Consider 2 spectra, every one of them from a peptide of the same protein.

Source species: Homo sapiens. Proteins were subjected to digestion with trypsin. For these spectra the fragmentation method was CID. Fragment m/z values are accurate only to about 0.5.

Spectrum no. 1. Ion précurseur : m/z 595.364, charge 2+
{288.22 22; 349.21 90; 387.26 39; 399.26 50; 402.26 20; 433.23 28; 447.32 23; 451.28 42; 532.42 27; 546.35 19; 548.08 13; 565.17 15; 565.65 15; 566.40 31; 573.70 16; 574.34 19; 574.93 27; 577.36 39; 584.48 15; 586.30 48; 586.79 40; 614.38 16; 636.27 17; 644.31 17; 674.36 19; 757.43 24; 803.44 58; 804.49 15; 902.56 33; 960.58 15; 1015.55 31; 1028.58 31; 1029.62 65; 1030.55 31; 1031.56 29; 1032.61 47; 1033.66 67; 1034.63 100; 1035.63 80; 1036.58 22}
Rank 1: (+304.21)-QIQEVIR - almost certain, 98%
Fragment assignments:
y2 +IR: 288.22
y3 +V: 387.26
y5 +QE: 644.31
y6 +I: 757.43
b1 +(+304.21)-Q: 433.23
b2 +I: 546.35
b3 +Q: 674.36
b4 +E: 803.44
b5 +V: 902.56
b6 +I: 1015.55
prec-H2O++: 586.30
b4 isotope: 804.49

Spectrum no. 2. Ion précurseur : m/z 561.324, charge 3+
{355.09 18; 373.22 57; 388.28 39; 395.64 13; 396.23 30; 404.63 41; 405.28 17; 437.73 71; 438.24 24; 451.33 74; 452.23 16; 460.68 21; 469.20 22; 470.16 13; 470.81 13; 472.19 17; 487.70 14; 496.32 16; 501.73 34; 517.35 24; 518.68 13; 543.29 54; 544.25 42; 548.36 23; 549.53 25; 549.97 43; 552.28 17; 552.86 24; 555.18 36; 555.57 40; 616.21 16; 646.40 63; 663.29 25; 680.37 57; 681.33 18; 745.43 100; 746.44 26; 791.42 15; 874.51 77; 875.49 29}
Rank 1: (+304.21)-IVEVEQDNK(+304.21) - almost certain, 99%
Fragment assignments:
y1 +K(+304.21): 451.33
y3 +DN: 680.37
y4++ +Q: 404.63
y5++ +E: 469.20
y6++ +V: 518.68
b2 +(+304.21)-IV: 517.35
b3 +E: 646.40
b4 +V: 745.43
b4++: 373.22
b5 +E: 874.51
b5++: 437.73
b6++ +Q: 501.73
b8++ +DN: 616.21
y2-NH3: 548.36
y4-NH3: 791.42
prec-H2O+++: 555.57
y1 isotope: 452.23
y3 isotope: 681.33
b4 isotope: 746.44
b5 isotope: 875.49

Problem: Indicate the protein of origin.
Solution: Rho GTPase-activating protein 45 (ARHGAP45, Q92619).

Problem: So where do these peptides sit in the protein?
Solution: QIQEVIR (490-496), IVEVEQDNK (916-924).

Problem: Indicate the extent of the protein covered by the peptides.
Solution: 1% coverage, from 16 of 1136 residues.